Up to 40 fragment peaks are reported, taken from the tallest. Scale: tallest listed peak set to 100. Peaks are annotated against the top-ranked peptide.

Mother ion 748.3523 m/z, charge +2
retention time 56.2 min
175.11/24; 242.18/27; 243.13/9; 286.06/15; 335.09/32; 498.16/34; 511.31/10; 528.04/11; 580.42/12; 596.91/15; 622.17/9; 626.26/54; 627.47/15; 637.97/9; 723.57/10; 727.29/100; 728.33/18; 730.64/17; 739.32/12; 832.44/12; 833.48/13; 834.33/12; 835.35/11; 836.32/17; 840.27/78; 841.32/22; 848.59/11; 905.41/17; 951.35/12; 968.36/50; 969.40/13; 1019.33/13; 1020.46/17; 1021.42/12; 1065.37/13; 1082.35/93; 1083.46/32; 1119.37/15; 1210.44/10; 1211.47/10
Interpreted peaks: y_1 = 175.11; b_3 = 286.06; y_2 = 335.09; y_3 = 498.16; b_5 = 528.04; y_9-H2O++ = 596.91; y_4 = 626.26; y_5 = 727.29; y_5 iso1 = 728.33; precursor-H2O++ = 739.32; y_6 = 840.27; y_6 iso1 = 841.32; y_7-NH3 = 951.35; y_7 = 968.36; y_7 iso1 = 969.40; y_8-NH3 = 1065.37; y_8 = 1082.35; y_8 iso1 = 1083.46; y_9 = 1210.44
Leading candidate: GDLQNQLTQYC(cam)R
How sure: high, 99%
Modifications: carbamidomethylation on C11 | Calculated monoisotopic mass: 1494.6885 Da | Explained intensity: 70% | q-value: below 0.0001 | Protein's organism: Filifactor alocis | Neutral mass: 1494.690 Da

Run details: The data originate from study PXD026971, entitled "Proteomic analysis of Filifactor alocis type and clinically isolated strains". The sample analysed here came from Filifactor alocis. Conditions of this sample: material: cells; medium: fastidious anaerobe agar; time: 3 days; extract: tryptic digest (PreOmics iST). Proteolysis was carried out with trypsin. Acquisition details: instrument Orbitrap Fusion, fragmentation HCD. Fragments were measured at unit resolution, so match them within 0.5 m/z.